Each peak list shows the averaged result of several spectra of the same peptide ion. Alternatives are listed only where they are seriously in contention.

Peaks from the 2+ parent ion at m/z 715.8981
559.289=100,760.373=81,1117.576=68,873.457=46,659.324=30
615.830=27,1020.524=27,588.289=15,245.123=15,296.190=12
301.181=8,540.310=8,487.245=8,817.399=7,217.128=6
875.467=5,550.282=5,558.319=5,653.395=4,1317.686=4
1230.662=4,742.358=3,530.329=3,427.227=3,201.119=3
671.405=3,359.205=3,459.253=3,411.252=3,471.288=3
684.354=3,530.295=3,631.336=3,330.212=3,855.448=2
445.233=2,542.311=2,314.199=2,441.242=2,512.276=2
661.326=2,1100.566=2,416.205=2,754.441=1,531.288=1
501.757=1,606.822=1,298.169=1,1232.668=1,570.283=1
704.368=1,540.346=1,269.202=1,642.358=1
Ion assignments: [(201.119, "b2"), (217.128, "internal PF-CO"), (245.123, "internal PF"), (296.190, "b3-H2O"), (298.169, "internal SLP"), (301.181, "y3"), (314.199, "b3"), (411.252, "b4"), (416.205, "y4"), (445.233, "internal SLPF"), (459.253, "internal PFIT"), (471.288, "internal LPFI"), (487.245, "y5"), (501.757, "y10-H2O++"), (530.295, "internal PFITA"), (530.329, "a5"), (540.310, "b5-H2O"), (550.282, "y11-H2O++"), (558.319, "b5"), (559.289, "y11++"), (570.283, "y6-H2O"), (588.289, "y6"), (606.822, "y12-H2O++"), (615.830, "y12++"), (631.336, "internal PFITAT"), (653.395, "b6-H2O"), (659.324, "y7"), (671.405, "b6"), (742.358, "y8-H2O"), (754.441, "b7-H2O"), (760.373, "y8"), (855.448, "y9-H2O"), (873.457, "y9"), (1020.524, "y10"), (1100.566, "y11-NH3"), (1117.576, "y11"), (1230.662, "y12"), (1317.686, "y13")]
Possible identities:
* ISLPFITATADGPK | 99%
PTMs: none | Chemical formula: C66H107N15O20 | Intensity explained: 93% | Backbone bonds with an ion: 11 of 13 | Stretches of unproven order: G12-K14

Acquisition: The sample material stems from Zea mays. Tandem mass spectra were obtained by CID.